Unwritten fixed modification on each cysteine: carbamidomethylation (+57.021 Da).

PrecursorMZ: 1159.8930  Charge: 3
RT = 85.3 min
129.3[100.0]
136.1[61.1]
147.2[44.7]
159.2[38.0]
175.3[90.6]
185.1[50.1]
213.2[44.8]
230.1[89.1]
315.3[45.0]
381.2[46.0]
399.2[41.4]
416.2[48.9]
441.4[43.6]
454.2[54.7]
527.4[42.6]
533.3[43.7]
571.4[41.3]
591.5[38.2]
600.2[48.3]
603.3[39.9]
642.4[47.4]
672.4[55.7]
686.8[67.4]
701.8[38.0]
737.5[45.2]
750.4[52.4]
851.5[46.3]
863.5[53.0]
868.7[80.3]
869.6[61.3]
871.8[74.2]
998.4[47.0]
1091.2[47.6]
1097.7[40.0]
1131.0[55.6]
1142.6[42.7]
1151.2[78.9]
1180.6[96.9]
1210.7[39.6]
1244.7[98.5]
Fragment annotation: imm(Y) 136.1, imm(W) 159.2, y1 175.3, a2 185.1, b2 213.2, b3 399.2, b4 527.4, b5 642.4, y6 750.4, y7 863.5, y14++ 868.7, b8 998.4, y19++ 1091.2, b9 1097.7, b10 1210.7, y10 1244.7
Putative IDs:
  [Delta:H(2)C(2)]-EGWQDKVEVLSSGADDYVTKPFHIEEVM[Oxidation]AR [90%]
Modifications: an acetaldehyde adduct on the N-terminus and oxidation on M28
Error: +0.4 ppm
Backbone bonds with an ion: 13 of 29
Observed mass: 3476.657 Da
Order taken from the database: E1-G2, K6-E8, S12-D16, Y17-K20, P21-H23, E25-A29

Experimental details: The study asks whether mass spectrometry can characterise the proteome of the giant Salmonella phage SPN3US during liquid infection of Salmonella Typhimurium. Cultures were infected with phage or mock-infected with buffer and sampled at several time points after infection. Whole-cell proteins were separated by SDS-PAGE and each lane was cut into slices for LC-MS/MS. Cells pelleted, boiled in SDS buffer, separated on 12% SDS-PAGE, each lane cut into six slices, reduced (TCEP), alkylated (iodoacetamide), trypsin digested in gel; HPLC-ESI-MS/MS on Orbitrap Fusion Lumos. Recorded for this sample: organism: Salmonella enterica serovar Typhimurium; material: cells; medium: M9CA medium with glucose. Proteins were digested with trypsin. Note that the instrument was Orbitrap Fusion Lumos. Fragments were measured at unit resolution, so match them within 0.5 m/z.